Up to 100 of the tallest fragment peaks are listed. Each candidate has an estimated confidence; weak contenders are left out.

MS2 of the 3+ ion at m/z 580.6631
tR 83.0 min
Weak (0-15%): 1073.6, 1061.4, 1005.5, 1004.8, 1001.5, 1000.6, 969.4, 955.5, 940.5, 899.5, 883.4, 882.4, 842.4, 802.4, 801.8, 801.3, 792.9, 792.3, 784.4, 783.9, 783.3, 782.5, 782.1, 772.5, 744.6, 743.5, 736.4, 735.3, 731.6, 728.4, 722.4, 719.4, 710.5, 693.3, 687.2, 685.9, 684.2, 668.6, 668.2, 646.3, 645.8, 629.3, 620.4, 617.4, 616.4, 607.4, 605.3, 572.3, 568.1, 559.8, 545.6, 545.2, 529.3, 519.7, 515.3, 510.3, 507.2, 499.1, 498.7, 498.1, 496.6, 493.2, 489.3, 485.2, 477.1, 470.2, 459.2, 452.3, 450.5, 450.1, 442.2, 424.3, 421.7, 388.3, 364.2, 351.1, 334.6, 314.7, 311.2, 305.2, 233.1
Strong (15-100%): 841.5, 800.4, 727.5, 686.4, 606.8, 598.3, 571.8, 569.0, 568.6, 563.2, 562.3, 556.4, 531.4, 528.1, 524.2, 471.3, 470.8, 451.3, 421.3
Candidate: (tmtpro)-LLPVNVNGTPGFAH
Reliability: very high, 99%
Mods: a TMTpro tag on the N-terminus | Error: -0.9 ppm | Intensity explained: 39% | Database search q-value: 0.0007 | Precursor neutral mass: 1738.967 Da | Specificity: one end was not made by the enzyme | Residues whose order the peaks leave open: L1-L2, P3-V4, P10-H14
Peak labels: 470.8 is b6^2, 528.1 is y5, 531.4 is b2, 800.4 is y8, 421.3 is b5^2, 606.8 is b9^2, 727.5 is b4, 841.5 is b5, 686.4 is y7, 556.4 is b8^2, 783.3 is y8-NH3, 842.4 is b5+i, 507.2 is y10^2, 801.3 is y8+i, 450.1 is y9^2, 510.3 is y5-H2O, 629.3 is y6, 529.3 is y5+i, 605.3 is y12^2, 940.5 is b6, 728.4 is b4+i, 899.5 is y9

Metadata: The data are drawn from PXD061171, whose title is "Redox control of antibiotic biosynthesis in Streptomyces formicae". The sample was prepared from Streptomyces formicae. Conditions of this sample: material: whole-cell biomass; medium: SFM agar; time: 5 days growth. The enzyme used for digestion was trypsin. Fragmentation: CID; instrument: Orbitrap Eclipse. Fragment m/z values are accurate only to about 0.5.